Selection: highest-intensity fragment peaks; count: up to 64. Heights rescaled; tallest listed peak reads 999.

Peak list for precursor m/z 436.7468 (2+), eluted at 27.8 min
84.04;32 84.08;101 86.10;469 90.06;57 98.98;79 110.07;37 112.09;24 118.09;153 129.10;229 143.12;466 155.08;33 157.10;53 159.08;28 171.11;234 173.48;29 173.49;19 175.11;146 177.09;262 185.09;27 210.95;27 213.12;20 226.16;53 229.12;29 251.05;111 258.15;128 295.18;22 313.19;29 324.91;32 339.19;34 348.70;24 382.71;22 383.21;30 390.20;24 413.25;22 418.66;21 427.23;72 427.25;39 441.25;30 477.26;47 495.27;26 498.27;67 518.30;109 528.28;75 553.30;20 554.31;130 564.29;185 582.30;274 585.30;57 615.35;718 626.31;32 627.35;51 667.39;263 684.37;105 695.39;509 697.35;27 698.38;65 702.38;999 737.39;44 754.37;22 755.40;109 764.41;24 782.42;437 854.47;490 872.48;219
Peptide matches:
1. GLSPKSGAGV, confident
Mods: none
Elemental formula: C37H65N11O13
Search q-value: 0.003
Residues whose order the peaks leave open: G1-L2, S6-G7
Fragment ions: 702.38 (y8); 615.35 (y7); 86.10 (imm(L/I)); 143.12 (a2); 171.11 (b2); 872.48 (precursor); 118.09 (y1); 175.11 (y2); 258.15 (b3); 755.40 (b9); 518.30 (y6); 684.37 (y8-H2O); 84.08 (imm(K-NH3)); 498.27 (internal PKSGAG); 698.38 (b8); 157.10 (y2-H2O); 226.16 (internal PK); 627.35 (b7); 737.39 (b9-H2O); 441.25 (internal PKSGA); 313.19 (internal SPK); 185.09 (internal SP); 390.20 (y5); 295.18 (internal SPK-H2O); 553.30 (b6-NH3)

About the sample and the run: This one is from Homo sapiens. The sample: run type: fraction series; strain: SK-N-MC expressing HLA-A*02:01; material: cells; health: Ewing sarcoma; treatment: untreated; extract: HLA class I peptides (bb7.2 immunoprecipitation); fraction: 10. The analysis was done without digesting the sample with a protease. Spectra from Orbitrap Fusion.